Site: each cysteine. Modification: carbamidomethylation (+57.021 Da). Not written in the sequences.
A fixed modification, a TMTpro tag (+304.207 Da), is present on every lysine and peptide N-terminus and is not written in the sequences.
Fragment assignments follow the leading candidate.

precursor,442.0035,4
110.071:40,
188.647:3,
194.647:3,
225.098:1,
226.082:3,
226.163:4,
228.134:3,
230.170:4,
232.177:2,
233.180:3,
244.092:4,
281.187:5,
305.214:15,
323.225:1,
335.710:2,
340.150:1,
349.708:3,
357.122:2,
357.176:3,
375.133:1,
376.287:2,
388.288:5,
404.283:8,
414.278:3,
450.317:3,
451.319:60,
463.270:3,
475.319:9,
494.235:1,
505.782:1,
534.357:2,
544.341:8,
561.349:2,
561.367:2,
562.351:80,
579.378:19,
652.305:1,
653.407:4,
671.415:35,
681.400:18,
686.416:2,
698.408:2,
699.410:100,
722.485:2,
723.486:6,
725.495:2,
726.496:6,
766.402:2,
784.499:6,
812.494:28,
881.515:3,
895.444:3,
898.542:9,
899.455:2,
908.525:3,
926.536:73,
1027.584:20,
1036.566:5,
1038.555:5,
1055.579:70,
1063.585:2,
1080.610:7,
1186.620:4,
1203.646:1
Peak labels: 451.32 y1 +K | 226.16 y1(2+) | 579.38 y2 +Q | 1203.65 y7 | 404.28 b1 +V | 475.32 b2 +A | 562.35 b3 +S | 699.41 b4 +H | 812.49 b5 +I | 926.54 b6 +N | 1055.58 b7 +E | 1186.62 b8 +M | 561.37 y2-H2O | 544.34 b3-H2O | 681.40 b4-H2O | 908.53 b6-H2O | 1038.56 b7-NH3 | 376.29 a1 | 534.36 a3 | 671.42 a4 | 784.50 a5 | 898.54 a6 | 1027.58 a7 | 225.10 internal SH | 226.08 internal NE-H2O | 228.13 internal IN | 244.09 internal NE | 357.12 internal NEM-H2O | 357.18 internal INE | 375.13 internal NEM | 494.24 internal HINE | 110.07 imm(H) | 305.21 intact tag
Putative IDs:
  VASHINEMQK - near certain
Modified residues: only the fixed ones; Error: -0.0 ppm; Share of listed intensity explained: 87%; Bonds covered: 9 of 9; Measured neutral mass: 1763.985 Da

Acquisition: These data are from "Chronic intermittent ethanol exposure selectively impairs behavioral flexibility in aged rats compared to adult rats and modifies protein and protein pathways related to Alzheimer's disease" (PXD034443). Source organism: Rattus norvegicus. Young adult (8 weeks) and aged (70 weeks) rats received ethanol or water by gavage every other day ten times, then were tested for spatial memory and behavioral flexibility. Hippocampal proteomes and phosphoproteomes were compared between ethanol- and water-treated rats within each age group using TMTpro multiplexing, with one plex per age group fractionated into many runs. Experimental condition: material: hippocampus; time: aged (70 weeks old at start); tmt mix: ethanol gavage and water gavage rats; fraction: 17. Protease: trypsin. Measurements were performed with Q Exactive HF as the instrument.